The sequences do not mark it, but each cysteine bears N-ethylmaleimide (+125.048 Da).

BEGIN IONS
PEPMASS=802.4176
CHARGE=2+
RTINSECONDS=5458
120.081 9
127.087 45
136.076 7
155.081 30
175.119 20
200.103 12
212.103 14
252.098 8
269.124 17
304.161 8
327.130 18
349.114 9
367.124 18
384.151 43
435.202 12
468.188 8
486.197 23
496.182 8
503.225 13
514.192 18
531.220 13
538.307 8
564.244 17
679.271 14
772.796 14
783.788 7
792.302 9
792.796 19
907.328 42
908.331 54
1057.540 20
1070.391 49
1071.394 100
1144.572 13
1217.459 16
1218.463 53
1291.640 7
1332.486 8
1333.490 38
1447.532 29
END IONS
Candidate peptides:
- GAALFSPASYTPQSAK[Label:13C(6)15N(2)] - 0.75
- another sequence or form - 0.25
Precursor neutral mass: 1602.821 Da
What each peak is: F immonium 120.081 | Y immonium 136.076 | b3 200.103 | y5 538.307 | y10 1057.540 | y11 1144.572 | b13 1291.640

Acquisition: Sampled organism(s): Drosophila melanogaster. The sample: strain: S2R+; material: cells; silac mix: Hakai knockdown (heavy) vs lacZ control knockdown (light), forward. Protease: trypsin. Instrument: Q Exactive Plus (fragmentation by HCD).